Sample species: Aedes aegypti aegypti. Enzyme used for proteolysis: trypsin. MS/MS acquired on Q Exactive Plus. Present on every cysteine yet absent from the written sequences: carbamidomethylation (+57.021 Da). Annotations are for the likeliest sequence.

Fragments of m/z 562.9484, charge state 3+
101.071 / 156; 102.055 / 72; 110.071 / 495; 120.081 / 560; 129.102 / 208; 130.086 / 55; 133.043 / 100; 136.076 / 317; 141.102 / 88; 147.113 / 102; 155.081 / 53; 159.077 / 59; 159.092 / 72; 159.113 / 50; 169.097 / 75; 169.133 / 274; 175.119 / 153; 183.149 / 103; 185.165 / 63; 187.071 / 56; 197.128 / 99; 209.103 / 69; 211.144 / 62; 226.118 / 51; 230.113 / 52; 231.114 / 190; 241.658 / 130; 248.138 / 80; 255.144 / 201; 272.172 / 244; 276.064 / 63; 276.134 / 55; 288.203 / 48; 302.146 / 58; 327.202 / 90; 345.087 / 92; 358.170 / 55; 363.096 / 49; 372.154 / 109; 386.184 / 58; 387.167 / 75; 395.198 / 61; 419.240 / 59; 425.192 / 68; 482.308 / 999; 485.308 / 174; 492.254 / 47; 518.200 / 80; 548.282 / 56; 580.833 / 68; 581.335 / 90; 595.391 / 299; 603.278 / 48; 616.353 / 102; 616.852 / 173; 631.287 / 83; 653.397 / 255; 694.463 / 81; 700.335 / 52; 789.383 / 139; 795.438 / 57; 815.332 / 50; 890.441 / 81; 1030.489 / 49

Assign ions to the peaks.
y1 at 175.12, y2 at 272.17, y4 at 482.31, y4^2 at 241.66, y5 at 595.39, y6 at 694.46, b2 at 230.11, b3 at 358.17, b4 at 518.20, b5 at 631.29, y2-17 at 255.14, internal-CDS-18 at 345.09, internal-CDS at 363.10, imm. Q at 101.07, imm. C(cam) at 133.04

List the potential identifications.
TQQCICDSVLPLPR
Estimated probability: 99%